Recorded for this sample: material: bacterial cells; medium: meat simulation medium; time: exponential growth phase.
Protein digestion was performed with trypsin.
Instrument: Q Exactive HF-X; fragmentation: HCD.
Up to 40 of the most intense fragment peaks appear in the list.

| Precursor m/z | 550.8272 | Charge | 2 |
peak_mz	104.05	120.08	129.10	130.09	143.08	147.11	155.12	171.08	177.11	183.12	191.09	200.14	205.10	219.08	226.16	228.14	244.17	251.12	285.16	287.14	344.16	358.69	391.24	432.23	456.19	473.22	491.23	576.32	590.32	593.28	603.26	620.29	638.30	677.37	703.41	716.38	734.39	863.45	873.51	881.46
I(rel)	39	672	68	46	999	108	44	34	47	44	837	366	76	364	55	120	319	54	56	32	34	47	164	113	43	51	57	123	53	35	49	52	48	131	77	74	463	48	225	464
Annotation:
* 147.11 = y1 +K
* 590.32 = y5
* 703.41 = y6 +I
* 873.51 = y8 +GI
* 228.14 = b2 +NI
* 285.16 = b3 +G
* 129.10 = y1-18
* 130.09 = y1-17
* 200.14 = a2
Proposed sequence: NIGIISNEIK (secure)
Mods: none
Chemical formula: C48H85N13O16
Bond coverage: 5 of 9
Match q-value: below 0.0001
Likely interfering peptide: SMFGTGQFPK/2 at m/z 550.27, with b2 219.08, y2 244.17, y3 391.24, y5 576.32, y6 677.37, y7 734.39, y8 881.46